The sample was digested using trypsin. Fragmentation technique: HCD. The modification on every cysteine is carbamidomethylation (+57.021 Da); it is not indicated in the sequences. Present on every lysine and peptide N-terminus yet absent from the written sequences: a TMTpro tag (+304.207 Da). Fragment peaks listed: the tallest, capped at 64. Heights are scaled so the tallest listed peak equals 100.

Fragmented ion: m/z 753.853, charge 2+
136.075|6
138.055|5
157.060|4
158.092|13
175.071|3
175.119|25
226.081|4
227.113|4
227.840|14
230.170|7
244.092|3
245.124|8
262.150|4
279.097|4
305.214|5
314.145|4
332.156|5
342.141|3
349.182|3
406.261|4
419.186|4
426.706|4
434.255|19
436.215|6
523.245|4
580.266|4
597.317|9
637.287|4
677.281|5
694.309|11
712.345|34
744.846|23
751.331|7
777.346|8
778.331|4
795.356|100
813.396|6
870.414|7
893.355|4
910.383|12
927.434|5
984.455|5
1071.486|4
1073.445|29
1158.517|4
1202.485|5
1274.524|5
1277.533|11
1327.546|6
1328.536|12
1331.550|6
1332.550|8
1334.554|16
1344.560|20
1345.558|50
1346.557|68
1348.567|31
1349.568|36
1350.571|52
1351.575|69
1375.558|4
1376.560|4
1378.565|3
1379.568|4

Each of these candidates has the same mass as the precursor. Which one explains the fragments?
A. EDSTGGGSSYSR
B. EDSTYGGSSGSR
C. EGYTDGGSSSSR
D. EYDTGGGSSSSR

EYDTGGGSSSSR, choice D. Ion matches (b and y): 4 for A, 4 for B, 14 for C and 20 for D.

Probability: 99%
Fragment annotation: 175.12 is y1, 262.15 is y2, 349.18 is y3, 436.22 is y4, 523.25 is y5, 580.27 is y6, 637.29 is y7, 694.31 is y8, 795.36 is y9, 910.38 is y10, 1073.45 is y11, 434.26 is b1, 597.32 is b2, 712.35 is b3, 813.40 is b4, 870.41 is b5, 927.43 is b6, 984.46 is b7, 1071.49 is b8, 1158.52 is b9, 158.09 is y1-NH3, 245.12 is y2-NH3, 332.16 is y3-NH3, 419.19 is y4-NH3, 677.28 is y8-NH3, 777.35 is y9-H2O, 778.33 is y9-NH3, 893.36 is y10-NH3, 406.26 is a1, 744.85 is precursor-H2O++, 157.06 is int. SS-H2O, 175.07 is int. SS, 279.10 is int. YD, 136.08 is imm. Y, 305.21 is tag ion